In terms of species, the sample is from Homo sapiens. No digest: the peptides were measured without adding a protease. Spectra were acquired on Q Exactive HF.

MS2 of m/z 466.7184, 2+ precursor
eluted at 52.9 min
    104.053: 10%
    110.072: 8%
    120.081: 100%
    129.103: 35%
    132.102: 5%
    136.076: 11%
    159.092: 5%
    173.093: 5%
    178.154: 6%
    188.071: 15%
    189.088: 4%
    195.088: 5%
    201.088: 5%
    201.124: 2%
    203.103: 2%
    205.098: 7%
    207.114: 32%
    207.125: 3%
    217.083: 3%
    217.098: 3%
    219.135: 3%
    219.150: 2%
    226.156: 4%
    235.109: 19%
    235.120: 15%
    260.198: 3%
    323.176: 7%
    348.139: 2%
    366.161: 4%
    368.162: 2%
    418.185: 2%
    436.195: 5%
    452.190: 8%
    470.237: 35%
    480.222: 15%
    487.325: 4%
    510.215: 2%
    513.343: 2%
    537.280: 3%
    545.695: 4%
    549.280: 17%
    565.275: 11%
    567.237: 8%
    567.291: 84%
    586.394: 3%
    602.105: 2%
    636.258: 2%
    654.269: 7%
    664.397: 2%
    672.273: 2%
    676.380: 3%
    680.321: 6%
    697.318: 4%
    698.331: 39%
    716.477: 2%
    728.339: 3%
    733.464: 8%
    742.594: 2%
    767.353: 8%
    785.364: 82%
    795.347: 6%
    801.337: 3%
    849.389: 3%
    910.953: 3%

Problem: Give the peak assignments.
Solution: imm(M) = 104.05, imm(H) = 110.07, imm(F) = 120.08, y1 = 132.10, HG internal = 195.09, y2-H2O = 201.12, a2 = 207.11, PH-CO internal = 207.13, b2-H2O = 217.10, y2 = 219.14, b2 = 235.11, PH internal = 235.12, b3-H2O = 348.14, MPH internal = 366.16, PHGGS internal = 436.20, y5 = 470.24, y6-H2O = 549.28, y6 = 567.29, y7-H2O = 680.32, y7 = 698.33, y8-H2O = 767.35, y8 = 785.36, b8 = 801.34

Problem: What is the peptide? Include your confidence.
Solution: FSMPHGGSL
Assignment confidence: 99%
Other possibilities: -

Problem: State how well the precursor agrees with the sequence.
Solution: We calculate m/z 466.7184, so the error is +0.1 ppm.

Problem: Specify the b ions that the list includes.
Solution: b2 and b8.

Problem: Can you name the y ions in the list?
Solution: y1, y2, y5, y6, y7 and y8.